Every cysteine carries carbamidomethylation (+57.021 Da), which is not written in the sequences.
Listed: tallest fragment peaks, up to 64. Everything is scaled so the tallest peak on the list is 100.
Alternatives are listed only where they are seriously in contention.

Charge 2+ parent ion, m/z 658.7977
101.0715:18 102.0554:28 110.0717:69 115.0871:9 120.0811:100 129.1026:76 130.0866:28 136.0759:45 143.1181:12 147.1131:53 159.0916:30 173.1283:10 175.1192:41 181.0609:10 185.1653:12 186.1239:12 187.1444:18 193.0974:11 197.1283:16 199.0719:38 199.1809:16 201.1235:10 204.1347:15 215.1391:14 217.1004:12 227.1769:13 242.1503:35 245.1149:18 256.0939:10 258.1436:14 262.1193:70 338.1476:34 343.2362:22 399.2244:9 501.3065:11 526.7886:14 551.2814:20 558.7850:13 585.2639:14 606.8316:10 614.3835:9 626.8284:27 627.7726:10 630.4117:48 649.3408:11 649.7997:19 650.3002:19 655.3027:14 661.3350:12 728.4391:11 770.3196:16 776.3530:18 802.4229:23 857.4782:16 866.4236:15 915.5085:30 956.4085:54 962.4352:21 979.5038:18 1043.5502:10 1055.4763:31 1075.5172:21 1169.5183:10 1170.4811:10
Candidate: FNVWDTAGQEK with a sodium ion in place of a proton (+21.982 Da); the site is not settled (0.90)
From protein: GTP-binding nuclear protein Ran (RAN, P62826) | Protein positions: 61-71 | Protein's organism: Homo sapiens | Neutral mass: 1315.581 Da
Interpreted peaks:
Q immonium	101.0715
E immonium	102.0554
F immonium	120.0811
y(1)-H2O	129.1026
y(1)-NH3	130.0866
y(1)	147.1131
W immonium	159.0916
y(2)-H2O	258.1436
b(2)	262.1193
y(10)(2+)	585.2639
y(8)	956.4085
y(9)	1055.4763
y(10)	1169.5183
b(10)	1170.4811

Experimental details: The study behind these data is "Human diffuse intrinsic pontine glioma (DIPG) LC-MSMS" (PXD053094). Material from Homo sapiens was analysed. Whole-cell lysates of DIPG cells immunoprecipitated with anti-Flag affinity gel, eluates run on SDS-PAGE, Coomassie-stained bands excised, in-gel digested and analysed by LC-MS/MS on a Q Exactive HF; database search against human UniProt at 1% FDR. Sample details: material: anti-Flag immunoprecipitate from whole-cell lysate; extract: Flag affinity pull-down, SDS-PAGE gel bands. The proteins underwent trypsin digestion. Peptides were fragmented with HCD and the spectra were recorded on Q Exactive HF.